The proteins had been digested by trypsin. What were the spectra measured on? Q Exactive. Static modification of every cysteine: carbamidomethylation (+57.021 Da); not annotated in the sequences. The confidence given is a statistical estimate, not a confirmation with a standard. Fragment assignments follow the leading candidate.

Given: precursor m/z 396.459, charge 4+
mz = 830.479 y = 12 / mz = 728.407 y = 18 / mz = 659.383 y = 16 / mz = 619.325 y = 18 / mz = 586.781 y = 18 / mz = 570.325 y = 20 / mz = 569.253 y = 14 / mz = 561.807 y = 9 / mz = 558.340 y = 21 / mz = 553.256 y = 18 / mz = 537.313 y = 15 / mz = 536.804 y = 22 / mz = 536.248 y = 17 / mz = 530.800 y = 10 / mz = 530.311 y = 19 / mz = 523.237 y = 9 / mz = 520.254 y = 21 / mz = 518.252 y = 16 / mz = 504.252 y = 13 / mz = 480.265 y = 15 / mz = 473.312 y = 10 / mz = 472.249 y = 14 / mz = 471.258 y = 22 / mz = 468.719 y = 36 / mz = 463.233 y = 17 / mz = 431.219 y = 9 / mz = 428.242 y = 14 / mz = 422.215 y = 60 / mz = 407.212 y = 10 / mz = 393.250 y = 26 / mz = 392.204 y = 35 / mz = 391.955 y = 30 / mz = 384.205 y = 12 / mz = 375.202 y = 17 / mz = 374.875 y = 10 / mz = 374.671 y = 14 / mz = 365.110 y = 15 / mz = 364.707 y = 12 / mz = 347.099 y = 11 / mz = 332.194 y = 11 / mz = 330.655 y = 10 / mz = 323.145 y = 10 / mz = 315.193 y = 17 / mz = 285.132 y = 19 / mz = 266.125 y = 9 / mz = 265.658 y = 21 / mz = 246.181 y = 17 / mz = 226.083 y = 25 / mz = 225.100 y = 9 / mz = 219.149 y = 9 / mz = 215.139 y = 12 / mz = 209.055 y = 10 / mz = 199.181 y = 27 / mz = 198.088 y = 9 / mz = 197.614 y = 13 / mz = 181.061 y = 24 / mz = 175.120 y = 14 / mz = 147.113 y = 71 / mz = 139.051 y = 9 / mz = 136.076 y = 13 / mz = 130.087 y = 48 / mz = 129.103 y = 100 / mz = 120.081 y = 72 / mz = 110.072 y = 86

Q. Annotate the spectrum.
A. 147.113 is y1 +K, 246.181 is y2 +V, 393.250 is y3 +F, 530.311 is y4 +H, 265.658 is y4^2+, 315.193 is y5^2+ +V, 428.242 is y7^2+ +PE, 570.325 is y9^2+ +QR, 129.103 is y1-H2O, 130.087 is y1-NH3, 561.807 is y9-NH3^2+, 225.100 is b2-H2O, 226.083 is b2-NH3, 468.719 is b8-H2O^2+, 518.252 is b9-H2O^2+, 586.781 is b10-H2O^2+, 391.955 is parent-H2O^4+, 392.204 is parent-NH3^4+, 285.132 is int(HF), 384.205 is int(VHF), 463.233 is int(PEVH), 110.072 is immonium H, 120.081 is immonium F

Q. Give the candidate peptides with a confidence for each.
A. QNSNQRPEVHFVK (confident, 99%)

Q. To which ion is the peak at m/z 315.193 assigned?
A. For m/z 315.193, the assignment is y5^2+: the last 5 residues (VHFVK), charge 2+.

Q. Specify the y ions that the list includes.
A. y1, y2, y3, y4, y5, y7 and y9.

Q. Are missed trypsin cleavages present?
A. There are none.